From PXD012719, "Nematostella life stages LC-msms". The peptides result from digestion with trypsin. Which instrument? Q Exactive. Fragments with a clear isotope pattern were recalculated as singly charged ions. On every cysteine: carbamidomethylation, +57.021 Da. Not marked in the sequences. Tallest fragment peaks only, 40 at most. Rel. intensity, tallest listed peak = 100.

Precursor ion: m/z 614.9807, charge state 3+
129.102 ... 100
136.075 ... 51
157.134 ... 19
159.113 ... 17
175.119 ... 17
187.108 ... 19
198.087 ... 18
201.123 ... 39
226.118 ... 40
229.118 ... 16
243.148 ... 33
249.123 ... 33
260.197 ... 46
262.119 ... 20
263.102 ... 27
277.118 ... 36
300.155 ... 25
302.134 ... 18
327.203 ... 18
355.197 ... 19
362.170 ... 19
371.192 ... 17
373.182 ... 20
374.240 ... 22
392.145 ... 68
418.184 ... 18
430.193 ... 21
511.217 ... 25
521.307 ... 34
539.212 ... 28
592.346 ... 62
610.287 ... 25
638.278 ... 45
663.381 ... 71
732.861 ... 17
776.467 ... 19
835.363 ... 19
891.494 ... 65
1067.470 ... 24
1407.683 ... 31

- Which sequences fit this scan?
  FEDFVQSVDIAAFNKI [0.99]

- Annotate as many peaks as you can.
  int SV-CO	159.113
int SV	187.108
int DI-CO	201.123
int DI	229.118
a(2)	249.123
y(2)	260.197
int FN	262.119
int DF	263.102
b(2)	277.118
int DIA	300.155
int SVD	302.134
int DFV	362.170
int DIAA	371.192
y(3)	374.240
b(3)	392.145
int QSVD	430.193
a(4)	511.217
y(4)	521.307
b(4)	539.212
y(5)	592.346
a(5)	610.287
b(5)	638.278
y(6)	663.381
y(7)	776.467
b(7)-H2O	835.363
y(8)	891.494
b(9)	1067.470

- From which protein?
  Translation elongation factor EF1B beta/delta subunit guanine nucleotide exchange domain-containing protein (NEMVEDRAFT_v1g155941, A8DVB0), residues 75 to 90.

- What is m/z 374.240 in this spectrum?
  The peak at m/z 374.240 is the ion y(3), which here means the last 3 residues (NKI), charge 1+.